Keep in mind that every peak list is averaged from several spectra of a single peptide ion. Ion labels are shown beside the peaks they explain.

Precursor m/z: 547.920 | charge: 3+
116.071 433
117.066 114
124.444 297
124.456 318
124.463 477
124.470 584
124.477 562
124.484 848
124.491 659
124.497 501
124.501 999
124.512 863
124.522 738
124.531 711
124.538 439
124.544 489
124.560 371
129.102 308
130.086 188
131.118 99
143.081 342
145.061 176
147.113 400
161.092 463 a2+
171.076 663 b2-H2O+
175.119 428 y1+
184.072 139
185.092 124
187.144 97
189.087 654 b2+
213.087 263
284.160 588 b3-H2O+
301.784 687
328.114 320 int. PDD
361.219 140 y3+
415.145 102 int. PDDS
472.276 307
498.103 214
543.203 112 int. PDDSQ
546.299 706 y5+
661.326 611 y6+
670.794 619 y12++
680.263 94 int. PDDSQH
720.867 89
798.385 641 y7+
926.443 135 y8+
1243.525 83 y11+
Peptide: STLPDDSQHDGQSVR (prob. 0.99)
Formula: C65H104N22O28 | Theoretical neutral mass: 1640.7390 Da | Share of listed intensity explained: 33% | Backbone bonds with an ion: 9 of 14 | Taxon: Escherichia coli | Residues whose order the peaks leave open: S1-T2, D5-S7, G11-Q12, S13-V14

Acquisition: The sample was obtained from Escherichia coli. Ions fragmented via HCD.